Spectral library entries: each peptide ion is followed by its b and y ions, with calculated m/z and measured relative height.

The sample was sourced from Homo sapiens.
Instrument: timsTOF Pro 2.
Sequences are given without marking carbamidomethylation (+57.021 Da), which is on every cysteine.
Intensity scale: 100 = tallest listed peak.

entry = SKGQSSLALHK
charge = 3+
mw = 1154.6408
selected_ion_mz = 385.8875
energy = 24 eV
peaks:
284.172 → 81 [y2];
397.256 → 57 [y3];
401.214 → 19 [b4];
468.293 → 100 [y4];
488.246 → 72 [b5];
575.278 → 13 [b6];
581.377 → 41 [y5];
668.409 → 39 [y6];
755.441 → 7 [y7];
759.400 → 41 [b8]

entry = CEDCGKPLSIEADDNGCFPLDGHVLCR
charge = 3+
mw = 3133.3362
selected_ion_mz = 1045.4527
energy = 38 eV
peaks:
371.195 → 100 [y6(2+)];
448.234 → 34 [y3];
533.777 → 20 [y9(2+)];
607.311 → 9 [y10(2+)];
622.160 → 9 [b5];
687.326 → 18 [y11(2+)];
715.837 → 20 [y12(2+)];
741.382 → 34 [y6];
750.255 → 15 [b6];
830.372 → 21 [y14(2+)];
923.404 → 34 [y16(2+)];
961.372 → 17 [b17(2+)];
1047.423 → 17 [b9];
1066.546 → 16 [y9];
1160.507 → 8 [b10];
1193.052 → 74 [y21(2+)];
1475.614 → 18 [b13];
1590.641 → 7 [b14]

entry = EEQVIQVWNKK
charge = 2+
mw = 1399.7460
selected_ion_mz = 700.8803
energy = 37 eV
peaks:
387.151 → 18 [b3];
389.251 → 85 [y3];
486.219 → 72 [b4];
575.330 → 40 [y4];
674.398 → 35 [y5];
802.457 → 17 [y6];
915.541 → 67 [y7];
1014.609 → 100 [y8];
1142.668 → 97 [y9]

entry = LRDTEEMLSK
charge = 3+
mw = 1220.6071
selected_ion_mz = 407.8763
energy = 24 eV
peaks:
270.192 → 17 [b2];
347.229 → 33 [y3];
478.269 → 42 [y4];
486.267 → 100 [b4];
607.312 → 70 [y5];
615.310 → 17 [b5];
744.352 → 50 [b6];
875.393 → 31 [b7]